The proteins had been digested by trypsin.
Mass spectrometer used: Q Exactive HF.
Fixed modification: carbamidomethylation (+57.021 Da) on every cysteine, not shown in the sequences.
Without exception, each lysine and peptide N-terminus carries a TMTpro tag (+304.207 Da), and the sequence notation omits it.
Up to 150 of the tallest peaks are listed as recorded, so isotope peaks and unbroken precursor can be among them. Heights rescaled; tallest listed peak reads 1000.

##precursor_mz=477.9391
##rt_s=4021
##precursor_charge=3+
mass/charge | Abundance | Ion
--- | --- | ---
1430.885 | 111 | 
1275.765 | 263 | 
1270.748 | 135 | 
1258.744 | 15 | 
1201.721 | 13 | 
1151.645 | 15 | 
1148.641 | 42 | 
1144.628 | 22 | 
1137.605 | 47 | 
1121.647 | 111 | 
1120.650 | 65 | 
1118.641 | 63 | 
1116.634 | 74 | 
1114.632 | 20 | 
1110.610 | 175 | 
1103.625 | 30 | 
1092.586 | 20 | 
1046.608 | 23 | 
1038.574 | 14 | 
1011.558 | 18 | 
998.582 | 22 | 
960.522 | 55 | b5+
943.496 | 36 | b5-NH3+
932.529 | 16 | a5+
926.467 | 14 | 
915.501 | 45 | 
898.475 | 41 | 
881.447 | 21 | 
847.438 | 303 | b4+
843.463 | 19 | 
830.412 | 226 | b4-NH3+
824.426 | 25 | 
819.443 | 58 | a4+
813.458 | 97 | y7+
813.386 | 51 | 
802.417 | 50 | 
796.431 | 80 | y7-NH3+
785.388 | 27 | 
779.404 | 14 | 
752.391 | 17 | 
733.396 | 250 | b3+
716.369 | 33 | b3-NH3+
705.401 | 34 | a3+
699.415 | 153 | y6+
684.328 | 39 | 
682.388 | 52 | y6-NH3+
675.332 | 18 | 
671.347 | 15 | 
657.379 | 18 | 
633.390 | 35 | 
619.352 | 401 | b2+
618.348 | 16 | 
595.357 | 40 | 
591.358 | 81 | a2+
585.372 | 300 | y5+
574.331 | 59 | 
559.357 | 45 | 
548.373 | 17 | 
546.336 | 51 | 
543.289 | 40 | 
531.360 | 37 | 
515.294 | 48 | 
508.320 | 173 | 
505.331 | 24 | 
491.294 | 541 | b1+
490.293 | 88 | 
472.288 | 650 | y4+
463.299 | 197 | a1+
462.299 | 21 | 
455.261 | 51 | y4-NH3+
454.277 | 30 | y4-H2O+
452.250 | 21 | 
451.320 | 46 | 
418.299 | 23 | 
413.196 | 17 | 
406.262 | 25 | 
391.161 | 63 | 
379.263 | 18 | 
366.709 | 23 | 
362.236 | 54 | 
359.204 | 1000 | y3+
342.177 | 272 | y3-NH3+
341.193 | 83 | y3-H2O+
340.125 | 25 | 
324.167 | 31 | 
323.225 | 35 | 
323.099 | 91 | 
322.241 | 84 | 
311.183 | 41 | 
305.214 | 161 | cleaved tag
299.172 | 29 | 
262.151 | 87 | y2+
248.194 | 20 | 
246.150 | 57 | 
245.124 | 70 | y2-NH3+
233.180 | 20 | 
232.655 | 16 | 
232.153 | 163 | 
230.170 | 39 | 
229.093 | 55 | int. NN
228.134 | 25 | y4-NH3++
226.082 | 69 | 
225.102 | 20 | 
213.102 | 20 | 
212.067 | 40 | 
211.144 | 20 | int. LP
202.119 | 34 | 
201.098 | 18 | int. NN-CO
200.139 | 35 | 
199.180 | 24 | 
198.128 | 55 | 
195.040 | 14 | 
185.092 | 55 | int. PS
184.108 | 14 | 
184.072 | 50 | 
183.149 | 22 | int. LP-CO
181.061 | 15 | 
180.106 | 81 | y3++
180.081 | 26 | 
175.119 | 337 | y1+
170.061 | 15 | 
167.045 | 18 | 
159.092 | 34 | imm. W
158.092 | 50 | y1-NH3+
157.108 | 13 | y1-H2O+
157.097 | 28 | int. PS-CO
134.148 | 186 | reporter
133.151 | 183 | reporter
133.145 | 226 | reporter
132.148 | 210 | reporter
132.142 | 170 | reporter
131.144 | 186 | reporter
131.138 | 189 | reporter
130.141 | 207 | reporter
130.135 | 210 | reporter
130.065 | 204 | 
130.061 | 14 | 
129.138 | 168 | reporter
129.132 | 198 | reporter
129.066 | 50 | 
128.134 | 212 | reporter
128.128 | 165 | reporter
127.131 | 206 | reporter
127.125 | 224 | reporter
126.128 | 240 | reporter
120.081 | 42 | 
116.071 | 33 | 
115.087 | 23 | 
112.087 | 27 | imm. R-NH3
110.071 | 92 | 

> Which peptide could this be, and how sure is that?
WQNNLLPSR
Certainty: 0.99

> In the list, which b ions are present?
b1, b2, b3, b4 and b5.

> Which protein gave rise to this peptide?
Small ribosomal subunit protein uS8 (Rps15a, P62246), residues 89 to 97; the same sequence is also encoded elsewhere (other genes: 6).

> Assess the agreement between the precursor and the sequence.
Referenced to the computed m/z of 477.9391, the error is 0.0 ppm.

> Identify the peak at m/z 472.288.
At m/z 472.288: y4+, corresponding to the last 4 residues (LPSR), charge 1+.